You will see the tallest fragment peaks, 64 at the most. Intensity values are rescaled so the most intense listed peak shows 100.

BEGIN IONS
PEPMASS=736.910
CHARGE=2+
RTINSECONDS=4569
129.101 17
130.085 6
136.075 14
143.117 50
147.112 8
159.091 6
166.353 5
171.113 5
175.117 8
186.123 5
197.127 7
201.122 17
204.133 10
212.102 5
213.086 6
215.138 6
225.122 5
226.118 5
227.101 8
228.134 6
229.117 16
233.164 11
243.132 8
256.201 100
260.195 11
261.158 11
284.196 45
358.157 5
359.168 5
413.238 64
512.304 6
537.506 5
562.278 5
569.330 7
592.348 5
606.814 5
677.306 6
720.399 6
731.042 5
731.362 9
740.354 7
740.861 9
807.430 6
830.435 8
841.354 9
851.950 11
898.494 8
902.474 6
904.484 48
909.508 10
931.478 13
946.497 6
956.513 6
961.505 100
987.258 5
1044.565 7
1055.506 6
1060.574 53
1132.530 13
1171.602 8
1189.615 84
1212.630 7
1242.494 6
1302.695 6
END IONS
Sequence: [Carbamidomethyl]-LIEVGPSGAQFLGK - leaning, 80%
Neutral mass: 1471.805 Da
Fragment matches: 129.101 = y1-H2O, 130.085 = y1-NH3, 143.117 = a1, 147.112 = y1, 171.113 = b1, 186.123 = y2-H2O, 201.122 = int(EV-CO), 204.133 = y2, 215.138 = int(IE-CO), 225.122 = int(IE-H2O), 229.117 = int(EV), 233.164 = int(FL-CO), 243.132 = int(IE), 256.201 = a2, 261.158 = int(FL), 284.196 = b2, 413.238 = b3, 512.304 = b4, 569.330 = b5, 592.348 = y5, 720.399 = y7, 807.430 = y8, 904.484 = y9, 961.505 = y10, 1060.574 = y11, 1171.602 = y12-H2O, 1189.615 = y12, 1302.695 = y13

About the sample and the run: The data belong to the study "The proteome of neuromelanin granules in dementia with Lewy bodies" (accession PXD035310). Species sampled: Homo sapiens. Protein cleavage by trypsin. MS2 spectra: HCD, acquired on Orbitrap Fusion Lumos.